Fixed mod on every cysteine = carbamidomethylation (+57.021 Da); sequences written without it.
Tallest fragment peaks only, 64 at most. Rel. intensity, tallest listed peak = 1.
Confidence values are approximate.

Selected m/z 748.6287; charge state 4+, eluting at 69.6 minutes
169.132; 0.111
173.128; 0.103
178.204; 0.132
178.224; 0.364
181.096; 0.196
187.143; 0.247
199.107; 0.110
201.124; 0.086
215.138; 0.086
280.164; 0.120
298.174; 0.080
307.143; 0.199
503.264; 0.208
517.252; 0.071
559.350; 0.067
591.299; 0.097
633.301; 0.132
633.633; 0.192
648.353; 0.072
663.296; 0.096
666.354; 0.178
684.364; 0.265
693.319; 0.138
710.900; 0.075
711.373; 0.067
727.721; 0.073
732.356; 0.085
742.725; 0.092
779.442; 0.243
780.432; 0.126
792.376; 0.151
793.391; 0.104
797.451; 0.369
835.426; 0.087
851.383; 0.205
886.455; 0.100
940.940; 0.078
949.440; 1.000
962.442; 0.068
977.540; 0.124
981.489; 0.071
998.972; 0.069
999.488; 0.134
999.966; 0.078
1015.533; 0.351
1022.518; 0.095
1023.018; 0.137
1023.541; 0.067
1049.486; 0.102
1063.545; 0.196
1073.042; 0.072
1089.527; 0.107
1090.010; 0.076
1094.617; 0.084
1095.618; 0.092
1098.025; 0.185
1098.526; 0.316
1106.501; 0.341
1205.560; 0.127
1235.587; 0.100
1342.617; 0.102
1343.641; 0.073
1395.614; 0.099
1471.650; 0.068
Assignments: 307.143 (y2+); 503.264 (y4+); 663.296 (y5+); 962.442 (y8+); 1049.486 (y9+); 1106.501 (y10+); 1205.560 (y11+); 1342.617 (y12+); 1471.650 (y13+); 851.383 (y15++); 949.440 (y17++); 633.301 (y17+++); 998.972 (y18++); 1098.025 (y20++); 732.356 (y20+++); 684.364 (b5+); 797.451 (b6+); 1094.617 (b9+); 648.353 (b17+++); 1015.533 (b18++); 940.940 (y17-NH3++); 1089.527 (y20-NH3++); 666.354 (b5-H2O+); 779.442 (b6-H2O+); 780.432 (b6-NH3+); 977.540 (b8-H2O+); 173.128 (internal-TV-CO); 181.096 (internal-PT-H2O); 199.107 (internal-PT); 201.124 (internal-TV); 280.164 (internal-PTV-H2O); 298.174 (internal-PTV); 693.319 (internal-PVTEEH); 633.633 (y17+++ isotope); 1095.618 (b9+ isotope); 1098.526 (y20++ isotope)
Possible peptides: {"EK[+114.0429]IQALPTVPVTEEHVGSGLECPVCK": "99%"}
PTMs: a diglycine remnant of ubiquitin on K2
Theoretical neutral mass: 2990.4841 Da
Bonds covered: 14 of 25
Order not fixed by the main ion series: E1-A5, P7-T8, P10-V11, T12-E13, G19-E21, P23-V24, C25-K26

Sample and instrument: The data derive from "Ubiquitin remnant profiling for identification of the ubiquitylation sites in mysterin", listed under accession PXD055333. Species: Homo sapiens. Conditions of this sample: strain: HEK293T; material: cells; genotype: mysterin ATPase mutant (K2426A/K2775A) overexpression; extract: K-ε-GG ubiquitin remnant peptide enrichment. Digested with trypsin. Mass spectrometer: Orbitrap Fusion Lumos. Fragmentation method: HCD.